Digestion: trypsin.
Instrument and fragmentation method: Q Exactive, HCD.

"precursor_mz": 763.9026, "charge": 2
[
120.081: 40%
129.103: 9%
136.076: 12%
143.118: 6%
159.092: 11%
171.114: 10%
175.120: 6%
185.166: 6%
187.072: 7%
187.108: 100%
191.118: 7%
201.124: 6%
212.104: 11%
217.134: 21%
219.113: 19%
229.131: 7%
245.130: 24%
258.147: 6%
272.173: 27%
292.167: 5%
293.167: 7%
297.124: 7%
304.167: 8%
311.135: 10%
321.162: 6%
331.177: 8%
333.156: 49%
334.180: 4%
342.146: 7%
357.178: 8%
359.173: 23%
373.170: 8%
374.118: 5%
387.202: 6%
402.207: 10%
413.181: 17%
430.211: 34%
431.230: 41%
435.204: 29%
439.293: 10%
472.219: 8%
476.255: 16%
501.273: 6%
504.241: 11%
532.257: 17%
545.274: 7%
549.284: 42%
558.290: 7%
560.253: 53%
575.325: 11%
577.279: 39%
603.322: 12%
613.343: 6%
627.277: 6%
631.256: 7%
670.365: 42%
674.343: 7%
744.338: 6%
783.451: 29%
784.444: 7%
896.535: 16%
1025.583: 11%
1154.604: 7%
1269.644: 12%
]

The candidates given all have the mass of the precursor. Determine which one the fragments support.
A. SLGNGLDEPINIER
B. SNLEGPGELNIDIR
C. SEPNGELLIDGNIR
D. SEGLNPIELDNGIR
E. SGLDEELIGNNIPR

SGLDEELIGNNIPR, option E. b and y ions that find a matching peak: 5 for A, 1 for B, 1 for C, 1 for D and 13 for E.

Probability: 99%
Identified fragments:
y6: 670.37
y7: 783.45
y2: 272.17
y8: 896.54
y11: 1269.64
y9: 1025.58
b4: 373.17
b6: 631.26
y10: 1154.60
y5: 613.34
b3: 258.15
b7: 744.34
y1: 175.12